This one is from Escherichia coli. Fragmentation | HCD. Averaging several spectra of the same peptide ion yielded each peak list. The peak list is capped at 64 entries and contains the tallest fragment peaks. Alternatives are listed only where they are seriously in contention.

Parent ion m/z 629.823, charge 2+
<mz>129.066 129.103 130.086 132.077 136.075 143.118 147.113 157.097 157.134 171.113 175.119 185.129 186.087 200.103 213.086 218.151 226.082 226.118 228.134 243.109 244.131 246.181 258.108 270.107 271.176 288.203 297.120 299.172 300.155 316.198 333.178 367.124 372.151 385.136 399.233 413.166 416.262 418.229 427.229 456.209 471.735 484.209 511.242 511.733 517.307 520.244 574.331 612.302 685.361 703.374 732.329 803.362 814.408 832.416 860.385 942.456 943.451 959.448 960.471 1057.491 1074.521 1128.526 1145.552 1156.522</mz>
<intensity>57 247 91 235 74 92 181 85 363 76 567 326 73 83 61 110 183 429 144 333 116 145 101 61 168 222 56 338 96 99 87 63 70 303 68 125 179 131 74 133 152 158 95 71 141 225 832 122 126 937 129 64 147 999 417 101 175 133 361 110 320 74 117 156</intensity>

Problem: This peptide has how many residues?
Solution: Length: 11 residues.

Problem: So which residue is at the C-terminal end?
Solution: It is arginine (R).

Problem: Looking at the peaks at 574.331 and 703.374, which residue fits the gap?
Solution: gap=129.043; residue=glutamate (E); residue mass=129.043

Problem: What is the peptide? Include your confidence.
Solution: LANQEEGTQIR
P(correct): 0.99

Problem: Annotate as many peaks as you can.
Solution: [(157.134, "a2"), (175.119, "y1"), (185.129, "b2"), (186.087, "int(AN)"), (243.109, "int(NQ)"), (258.108, "int(QE)"), (271.176, "a3"), (288.203, "y2"), (299.172, "b3"), (372.151, "int(NQE)"), (399.233, "y3-NH3"), (416.262, "y3"), (427.229, "b4"), (471.735, "y8-H2O^2"), (517.307, "y4"), (574.331, "y5"), (685.361, "y6-H2O"), (703.374, "y6"), (814.408, "y7-H2O"), (832.416, "y7"), (942.456, "y8-H2O"), (943.451, "y8-NH3"), (960.471, "y8"), (1057.491, "y9-NH3"), (1074.521, "y9"), (1128.526, "y10-NH3"), (1145.552, "y10")]